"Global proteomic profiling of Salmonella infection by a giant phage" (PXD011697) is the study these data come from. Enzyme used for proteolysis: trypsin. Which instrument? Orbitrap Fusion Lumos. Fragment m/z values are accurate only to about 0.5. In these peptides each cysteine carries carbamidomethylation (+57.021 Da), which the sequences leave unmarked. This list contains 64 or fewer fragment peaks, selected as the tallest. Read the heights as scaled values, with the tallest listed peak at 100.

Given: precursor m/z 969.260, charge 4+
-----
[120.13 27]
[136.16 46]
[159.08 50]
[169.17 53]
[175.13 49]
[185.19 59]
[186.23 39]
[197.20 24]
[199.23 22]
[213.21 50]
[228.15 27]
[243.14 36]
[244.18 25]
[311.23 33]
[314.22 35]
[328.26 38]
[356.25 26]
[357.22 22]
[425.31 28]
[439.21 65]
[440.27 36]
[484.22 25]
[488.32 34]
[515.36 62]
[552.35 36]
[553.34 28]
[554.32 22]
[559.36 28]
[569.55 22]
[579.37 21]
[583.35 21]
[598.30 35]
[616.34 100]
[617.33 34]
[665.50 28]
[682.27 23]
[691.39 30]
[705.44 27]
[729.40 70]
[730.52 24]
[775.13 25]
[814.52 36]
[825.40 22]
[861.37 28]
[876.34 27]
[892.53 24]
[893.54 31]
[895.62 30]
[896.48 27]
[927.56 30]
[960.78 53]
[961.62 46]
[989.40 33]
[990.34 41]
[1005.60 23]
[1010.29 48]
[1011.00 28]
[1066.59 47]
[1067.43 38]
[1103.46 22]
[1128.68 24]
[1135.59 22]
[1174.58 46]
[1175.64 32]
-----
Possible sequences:
1. LVTYQTDANGQPVNQILVEAATDIGKELYLGAVVDR (prob. 0.90)
PTMs: none
Elemental formula: C171H277N45O57
Matched intensity: 36%
Residues the ladder does not order: L1-V2, Y4-I16, E19-E27, V33-D35
Peak assignments:
136.16 → immonium Y
175.13 → y1
185.19 → a2
213.21 → b2
314.22 → b3
488.32 → y4
559.36 → y5
616.34 → y6
617.33 → y6 iso1
729.40 → y7
730.52 → y7 iso1
892.53 → y8
960.78 → y18^2
1005.60 → y9
1010.29 → y19^2
1066.59 → y20^2
1174.58 → b11-NH3
1175.64 → b11-NH3 iso1